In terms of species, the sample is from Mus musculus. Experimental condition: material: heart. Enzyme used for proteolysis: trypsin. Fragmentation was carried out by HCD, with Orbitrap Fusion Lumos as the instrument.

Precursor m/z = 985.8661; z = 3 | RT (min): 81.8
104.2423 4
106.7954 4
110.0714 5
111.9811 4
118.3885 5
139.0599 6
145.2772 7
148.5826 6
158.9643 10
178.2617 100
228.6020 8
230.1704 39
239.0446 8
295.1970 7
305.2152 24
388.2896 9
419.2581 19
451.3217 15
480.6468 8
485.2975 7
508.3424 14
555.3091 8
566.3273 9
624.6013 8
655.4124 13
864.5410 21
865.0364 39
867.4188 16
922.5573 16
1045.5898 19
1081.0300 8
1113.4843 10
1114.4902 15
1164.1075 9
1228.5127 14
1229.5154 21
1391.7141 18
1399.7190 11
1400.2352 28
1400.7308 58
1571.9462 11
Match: (+304.21)-NFGEDMDDERLK(+304.21)ELFGK(+304.21) [firm, 99%]
Modified residues: a TMTpro tag on the N-terminus, a TMTpro tag on K12 and a TMTpro tag on K17
Elemental formula: C112[13C]21H210N26[15N]6O40S
Monoisotopic mass: 2954.5629 Da
Precursor mass error: +4.6 ppm
Bonds covered: 8 of 16
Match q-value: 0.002
Source protein: Polyadenylate-binding protein 1 (Pabpc1, P29341)
Taxon: Mus musculus
Measured neutral mass: 2954.576 Da
Order taken from the database: G3-D5, M6-D7, E9-L14
Peak assignments:
* 451.32 = y1
* 508.34 = y2
* 655.41 = y3
* 864.54 = y9^2
* 419.26 = b1
* 566.33 = b2
* 867.42 = b5
* 1113.48 = b7
* 1228.51 = b8
* 305.22 = intact tag
* 865.04 = y9^2+i
* 1229.52 = b8+i